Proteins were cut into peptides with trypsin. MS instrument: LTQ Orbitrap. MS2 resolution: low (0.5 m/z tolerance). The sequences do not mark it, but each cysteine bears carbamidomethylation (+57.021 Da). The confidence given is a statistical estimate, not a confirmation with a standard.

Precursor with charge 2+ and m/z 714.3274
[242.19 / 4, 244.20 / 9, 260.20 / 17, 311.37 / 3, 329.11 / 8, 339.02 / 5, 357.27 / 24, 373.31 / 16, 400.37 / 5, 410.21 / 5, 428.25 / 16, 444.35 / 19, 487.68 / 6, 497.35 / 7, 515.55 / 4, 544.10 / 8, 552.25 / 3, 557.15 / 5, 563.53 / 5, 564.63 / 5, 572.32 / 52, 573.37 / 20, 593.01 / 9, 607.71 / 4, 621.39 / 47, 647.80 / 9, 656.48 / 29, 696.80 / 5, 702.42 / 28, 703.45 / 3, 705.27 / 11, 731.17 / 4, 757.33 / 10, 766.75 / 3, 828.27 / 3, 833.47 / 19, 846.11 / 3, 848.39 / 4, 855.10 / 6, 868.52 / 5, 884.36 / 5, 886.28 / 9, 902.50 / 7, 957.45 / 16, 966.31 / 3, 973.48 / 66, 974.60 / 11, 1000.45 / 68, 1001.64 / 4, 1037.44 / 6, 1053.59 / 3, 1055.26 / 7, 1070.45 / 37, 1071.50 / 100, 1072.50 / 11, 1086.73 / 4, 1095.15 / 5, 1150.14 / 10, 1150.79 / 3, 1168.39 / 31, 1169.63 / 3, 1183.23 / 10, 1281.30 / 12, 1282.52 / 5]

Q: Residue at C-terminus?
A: Lysine, K.

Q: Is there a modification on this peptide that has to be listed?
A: Affirmative: phosphorylation on S6.

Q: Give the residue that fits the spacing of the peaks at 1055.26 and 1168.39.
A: The gap equals 113.13 and corresponds to leucine or isoleucine (L/I), which has a residue mass of 113.08.

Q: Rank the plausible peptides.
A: DAGLAS[Phospho]MEEAILK, probability 0.99

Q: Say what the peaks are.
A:
1071.50 → y9
1000.45 → y8
973.48 → y9-H3PO4
572.32 → y11-H3PO4++
621.39 → y11++
1070.45 → b11-H3PO4
1168.39 → b11
702.42 → y6
357.27 → b4
573.37 → y5
444.35 → y4
833.47 → y7
260.20 → y2
957.45 → b10-H3PO4
373.31 → y3
428.25 → b5
705.27 → prec-H2O++
1072.50 → y9 13C
974.60 → y9-H3PO4 13C
757.33 → b8-H3PO4
593.01 → y10++
244.20 → b3
886.28 → b9-H3PO4
647.80 → y12-H2O++
329.11 → a4
1055.26 → b10
497.35 → b6-H3PO4
902.50 → y8-H3PO4
1037.44 → b10-H2O
410.21 → b5-H2O
400.37 → a5
242.19 → y2-H2O
1086.73 → y10-H3PO4
1001.64 → y8 13C
1053.59 → y9-H2O
966.31 → b9-H2O
703.45 → y6 13C

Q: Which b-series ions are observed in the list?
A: b3, b4, b5, b10 and b11.